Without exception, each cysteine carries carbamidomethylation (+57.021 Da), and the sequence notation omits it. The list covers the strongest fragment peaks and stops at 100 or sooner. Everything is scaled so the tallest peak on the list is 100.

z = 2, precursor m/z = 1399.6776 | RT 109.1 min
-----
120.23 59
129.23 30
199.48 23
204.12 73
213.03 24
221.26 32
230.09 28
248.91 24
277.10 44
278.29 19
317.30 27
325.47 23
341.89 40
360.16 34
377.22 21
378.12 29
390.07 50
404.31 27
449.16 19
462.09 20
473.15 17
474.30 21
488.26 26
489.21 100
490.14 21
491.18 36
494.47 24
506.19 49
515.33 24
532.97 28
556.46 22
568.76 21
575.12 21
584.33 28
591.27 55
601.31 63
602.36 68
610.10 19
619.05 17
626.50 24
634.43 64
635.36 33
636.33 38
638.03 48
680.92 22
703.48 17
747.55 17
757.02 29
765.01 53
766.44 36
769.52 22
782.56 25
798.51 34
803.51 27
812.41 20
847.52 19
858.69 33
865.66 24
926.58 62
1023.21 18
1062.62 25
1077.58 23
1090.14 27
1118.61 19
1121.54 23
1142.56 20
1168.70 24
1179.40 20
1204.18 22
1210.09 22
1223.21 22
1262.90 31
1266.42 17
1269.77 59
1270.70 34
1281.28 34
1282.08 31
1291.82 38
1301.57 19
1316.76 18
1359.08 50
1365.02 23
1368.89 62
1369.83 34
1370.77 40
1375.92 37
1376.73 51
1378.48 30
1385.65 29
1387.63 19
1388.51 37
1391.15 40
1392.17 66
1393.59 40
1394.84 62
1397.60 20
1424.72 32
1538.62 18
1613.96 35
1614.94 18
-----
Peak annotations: 204.12 (y2 +GK) | 317.30 (y3 +L) | 404.31 (y4 +S) | 634.43 (y6 +TE) | 926.58 (y8 +EY) | 1269.77 (y11 +PFV) | 1370.77 (y12 +T) | 230.09 (b2 +QT) | 377.22 (b3 +F) | 506.19 (b4 +E) | 782.56 (b6 +LY) | 129.23 (y1-H2O) | 515.33 (y5-H2O) | 213.03 (b2-NH3) | 360.16 (b3-NH3) | 488.26 (b4-H2O) | 489.21 (b4-NH3) | 601.31 (b5-H2O) | 602.36 (b5-NH3) | 1168.70 (b10-H2O) | 1391.15 (parent-H2O^2+) | 120.23 (Imm-F) | 490.14 (b4-NH3 isotope) | 635.36 (y6 isotope) | 1270.70 (y11 isotope)
Candidate: QTFELYGFEALETPFVEYTESLGK
Estimated confidence: 99%
Modified residues: none | Molecular formula: C131H188N26O42 | Monoisotopic mass: 2797.3374 Da | Mass error: +1.1 ppm | Bonds covered: 11 of 23 | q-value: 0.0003 | Source protein: Histidine--tRNA ligase (hisS, A0AAX3WJ73) | Position in protein: 35-58 | Protein's organism: Methylorubrum extorquens

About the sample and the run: Sample source (organism): Methylorubrum extorquens PA1. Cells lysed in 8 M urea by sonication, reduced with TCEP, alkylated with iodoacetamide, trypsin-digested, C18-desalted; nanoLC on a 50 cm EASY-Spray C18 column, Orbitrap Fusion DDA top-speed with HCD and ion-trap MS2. Conditions of this sample: strain: PA1; material: bacterial cells. Digestion was done with trypsin. Spectra from Orbitrap Fusion, fragmentation method HCD. The fragment scans are low resolution (about ±0.5 m/z).